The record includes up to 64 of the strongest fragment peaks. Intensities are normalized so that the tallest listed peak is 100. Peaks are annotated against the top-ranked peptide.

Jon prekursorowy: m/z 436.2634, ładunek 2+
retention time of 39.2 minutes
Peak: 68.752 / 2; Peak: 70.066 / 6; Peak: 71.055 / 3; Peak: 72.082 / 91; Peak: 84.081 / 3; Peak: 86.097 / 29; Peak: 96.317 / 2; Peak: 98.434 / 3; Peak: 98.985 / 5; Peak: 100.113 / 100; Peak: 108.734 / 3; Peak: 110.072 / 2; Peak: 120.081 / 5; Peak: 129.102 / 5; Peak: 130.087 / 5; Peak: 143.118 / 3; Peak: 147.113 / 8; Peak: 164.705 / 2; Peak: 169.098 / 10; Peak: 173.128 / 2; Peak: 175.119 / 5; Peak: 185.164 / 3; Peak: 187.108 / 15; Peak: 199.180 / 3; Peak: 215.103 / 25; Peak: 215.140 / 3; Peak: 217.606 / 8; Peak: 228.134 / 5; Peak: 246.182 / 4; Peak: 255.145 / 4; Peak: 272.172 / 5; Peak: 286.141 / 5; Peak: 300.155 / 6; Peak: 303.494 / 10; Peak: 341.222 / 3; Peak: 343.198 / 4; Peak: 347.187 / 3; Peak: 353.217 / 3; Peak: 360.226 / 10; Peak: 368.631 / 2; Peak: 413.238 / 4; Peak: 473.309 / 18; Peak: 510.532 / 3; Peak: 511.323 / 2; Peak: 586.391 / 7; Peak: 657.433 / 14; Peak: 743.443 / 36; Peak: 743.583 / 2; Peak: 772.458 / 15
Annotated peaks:
72.082: imm. V
84.081: imm. K-NH3
86.097: imm. L/I
129.102: y1-H2O
130.087: y1-NH3
147.113: y1
187.108: a2
215.103: b2
228.134: int(LN)
246.182: y2
286.141: b3
300.155: int(DAL)
341.222: int(LLN)
343.198: y3-NH3
360.226: y3
413.238: int(DALL)
473.309: y4
586.391: y5
657.433: y6
772.458: y7
Proposed sequence: VDALLNVK, 90%
Molecular formula: C39H70N10O12 | Calculated mass: 870.5175 Da | Mass error: -6.0 ppm | Backbone bonds with an ion: 7 of 7 | From protein: Gem-associated protein 5 (rig, Q86BY9) | Protein positions: 878-885 | Measured neutral mass: 870.512 Da

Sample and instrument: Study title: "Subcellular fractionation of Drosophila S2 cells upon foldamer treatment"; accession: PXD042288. Organism: Drosophila melanogaster. Recorded for this sample: material: cultured cells; medium: Schneider's Drosophila medium; time: 48 h. Protein digestion was performed with trypsin. Spectra were acquired by HCD fragmentation; the instrument was Q Exactive HF.